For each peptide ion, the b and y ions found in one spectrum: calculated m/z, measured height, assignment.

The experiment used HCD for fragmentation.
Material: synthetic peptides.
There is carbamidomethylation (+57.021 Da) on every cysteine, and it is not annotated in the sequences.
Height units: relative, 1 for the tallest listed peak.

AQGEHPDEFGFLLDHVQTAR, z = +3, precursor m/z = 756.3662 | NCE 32
939.501 (rel. 1.00) y8
826.417 (rel. 0.98) y7
711.390 (rel. 0.93) y6
475.262 (rel. 0.91) y4
523.226 (rel. 0.83) b5
574.331 (rel. 0.62) y5
175.119 (rel. 0.60) y1
356.198 (rel. 0.50) y6²⁺
1215.506 (rel. 0.42) b11
200.103 (rel. 0.41) b2
1068.438 (rel. 0.33) b10
470.254 (rel. 0.32) y8²⁺
1052.585 (rel. 0.31) y9
368.156 (rel. 0.22) b7²⁺
1256.675 (rel. 0.22) y11
1011.417 (rel. 0.19) b9
824.410 (rel. 0.19) y14²⁺
257.124 (rel. 0.18) b3
872.936 (rel. 0.18) y15²⁺
506.212 (rel. 0.17) b9²⁺
347.204 (rel. 0.16) y3
721.341 (rel. 0.16) b13²⁺
413.712 (rel. 0.15) y7²⁺
1034.498 (rel. 0.14) y18²⁺
1046.990 (rel. 0.13) b19²⁺

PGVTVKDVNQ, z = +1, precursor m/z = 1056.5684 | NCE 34
355.198 (rel. 1.00) b4
254.150 (rel. 0.94) b3
697.388 (rel. 0.81) b7
603.310 (rel. 0.72) y5
796.456 (rel. 0.54) b8
454.266 (rel. 0.52) b5
155.081 (rel. 0.50) b2
582.361 (rel. 0.41) b6
910.499 (rel. 0.28) b9
261.119 (rel. 0.13) y2
702.378 (rel. 0.13) y6
803.426 (rel. 0.08) y7
147.076 (rel. 0.06) y1
360.188 (rel. 0.03) y3

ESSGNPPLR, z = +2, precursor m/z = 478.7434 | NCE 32
482.309 (rel. 1.00) y4
740.405 (rel. 0.22) y7
385.256 (rel. 0.18) y3
241.658 (rel. 0.14) y4²⁺
653.373 (rel. 0.13) y6
175.119 (rel. 0.09) y1
596.352 (rel. 0.08) y5
827.437 (rel. 0.05) y8
217.082 (rel. 0.04) b2
288.203 (rel. 0.02) y2
475.178 (rel. 0.01) b5
298.679 (rel. 0.01) y5²⁺

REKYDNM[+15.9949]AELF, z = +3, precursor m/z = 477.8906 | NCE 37
166.086 (rel. 1.00) y1
692.336 (rel. 0.15) b5
403.693 (rel. 0.11) b6²⁺
806.379 (rel. 0.09) b6
286.151 (rel. 0.09) b2
477.211 (rel. 0.07) b7²⁺
512.729 (rel. 0.06) b8²⁺
279.170 (rel. 0.06) y2
414.246 (rel. 0.05) b3
479.250 (rel. 0.05) y4
346.672 (rel. 0.04) b5²⁺
577.309 (rel. 0.02) b4
1153.494 (rel. 0.02) b9
953.415 (rel. 0.02) b7
1024.452 (rel. 0.02) b8
626.285 (rel. 0.01) y5
289.158 (rel. 0.01) b4²⁺

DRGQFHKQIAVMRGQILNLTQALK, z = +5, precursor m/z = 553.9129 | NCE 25
622.669 (rel. 1.00) b16³⁺
698.378 (rel. 0.43) b18³⁺
584.974 (rel. 0.38) b15³⁺
560.340 (rel. 0.29) y5
660.363 (rel. 0.26) b17³⁺
787.467 (rel. 0.24) y7
459.293 (rel. 0.16) y4
673.424 (rel. 0.12) y6
736.072 (rel. 0.06) b19³⁺
792.966 (rel. 0.06) y14²⁺
147.113 (rel. 0.05) y1
331.234 (rel. 0.04) y3
394.544 (rel. 0.04) b10³⁺
770.447 (rel. 0.04) y20³⁺
280.674 (rel. 0.04) y5²⁺
591.312 (rel. 0.03) b10²⁺
743.432 (rel. 0.03) y13²⁺
337.216 (rel. 0.03) y6²⁺
394.237 (rel. 0.03) y7²⁺
435.222 (rel. 0.03) b7²⁺
555.794 (rel. 0.02) b9²⁺
260.197 (rel. 0.02) y2
499.252 (rel. 0.02) b8²⁺
427.567 (rel. 0.02) b11³⁺
876.957 (rel. 0.02) b15²⁺
933.499 (rel. 0.02) b16²⁺
230.150 (rel. 0.02) y4²⁺
450.779 (rel. 0.01) y8²⁺
370.865 (rel. 0.01) b9³⁺

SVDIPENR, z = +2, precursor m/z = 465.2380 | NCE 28
515.257 (rel. 1.00) y4
743.368 (rel. 0.86) y6
302.135 (rel. 0.58) b3
187.108 (rel. 0.29) b2
628.341 (rel. 0.22) y5
289.162 (rel. 0.09) y2
258.132 (rel. 0.05) y4²⁺
415.219 (rel. 0.03) b4
175.119 (rel. 0.02) y1
418.204 (rel. 0.02) y3
314.674 (rel. 0.01) y5²⁺
842.437 (rel. 0.01) y7

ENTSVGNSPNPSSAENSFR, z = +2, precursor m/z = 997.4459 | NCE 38
994.459 (rel. 1.00) y9
1205.555 (rel. 0.97) y11
1463.651 (rel. 0.66) y14
1292.587 (rel. 0.43) y12
523.262 (rel. 0.32) y4
175.119 (rel. 0.31) y1
244.093 (rel. 0.30) b2
810.374 (rel. 0.21) y7
723.342 (rel. 0.20) y6
1108.502 (rel. 0.16) y10
897.406 (rel. 0.14) y8
1406.630 (rel. 0.13) y13
652.305 (rel. 0.13) y5
409.219 (rel. 0.12) y3
345.140 (rel. 0.10) b3
1562.719 (rel. 0.10) y15
322.187 (rel. 0.07) y2
432.173 (rel. 0.07) b4
497.733 (rel. 0.06) y9²⁺
1649.751 (rel. 0.05) y16

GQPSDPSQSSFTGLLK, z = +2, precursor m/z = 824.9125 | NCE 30
732.372 (rel. 1.00) y14²⁺
1164.626 (rel. 0.41) y11
186.087 (rel. 0.16) b2
1463.738 (rel. 0.14) y14
582.817 (rel. 0.11) y11²⁺
852.483 (rel. 0.09) y8
1279.653 (rel. 0.07) y12
1366.685 (rel. 0.05) y13
640.330 (rel. 0.05) y12²⁺
1067.573 (rel. 0.05) y10
765.451 (rel. 0.04) y7
260.197 (rel. 0.04) y2
147.113 (rel. 0.04) y1
980.541 (rel. 0.03) y9
531.350 (rel. 0.03) y5
430.302 (rel. 0.03) y4
678.419 (rel. 0.02) y6
485.199 (rel. 0.02) b5
283.140 (rel. 0.01) b3
370.172 (rel. 0.01) b4
683.846 (rel. 0.01) y13²⁺
373.281 (rel. 0.01) y3
797.342 (rel. 0.01) b8
534.290 (rel. 0.01) y10²⁺
669.284 (rel. 0.01) b7